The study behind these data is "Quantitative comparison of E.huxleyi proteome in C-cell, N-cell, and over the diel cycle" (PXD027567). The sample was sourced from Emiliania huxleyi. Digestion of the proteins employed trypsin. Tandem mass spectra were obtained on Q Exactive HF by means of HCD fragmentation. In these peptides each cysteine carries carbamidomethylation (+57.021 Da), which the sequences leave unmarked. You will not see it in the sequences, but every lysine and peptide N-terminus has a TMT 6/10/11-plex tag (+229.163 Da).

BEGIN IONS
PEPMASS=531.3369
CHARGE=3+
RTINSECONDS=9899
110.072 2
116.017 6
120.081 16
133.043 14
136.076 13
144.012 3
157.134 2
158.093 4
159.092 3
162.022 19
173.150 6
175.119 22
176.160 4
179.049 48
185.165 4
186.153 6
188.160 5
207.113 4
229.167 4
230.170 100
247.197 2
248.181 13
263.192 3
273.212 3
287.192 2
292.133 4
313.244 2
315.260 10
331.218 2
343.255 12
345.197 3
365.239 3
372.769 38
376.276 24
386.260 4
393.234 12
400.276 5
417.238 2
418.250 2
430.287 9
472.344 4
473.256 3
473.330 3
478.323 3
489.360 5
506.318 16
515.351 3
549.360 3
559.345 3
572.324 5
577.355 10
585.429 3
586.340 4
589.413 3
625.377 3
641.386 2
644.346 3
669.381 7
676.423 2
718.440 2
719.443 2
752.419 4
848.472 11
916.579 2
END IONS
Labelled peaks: 175.119 = y1+, 372.769 = y4++, 916.579 = y6+, 625.377 = y9++, 343.255 = b1+, 430.287 = b2+, 577.355 = b3+, 676.423 = b4+, 848.472 = b6+, 158.093 = y1-NH3+, 515.351 = y2-NH3+, 559.345 = b3-H2O+, 315.260 = a1+, 549.360 = a3+, 120.081 = immonium F, 230.170 = whole tag
Top candidate: ISFVGDVLKR (confidence 0.99)
Precursor mass error: +1.6 ppm; Intensity explained: 45%; Bond coverage: 6 of 9; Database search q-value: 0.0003; Taxon: Emiliania huxleyi; Observed mass: 1590.989 Da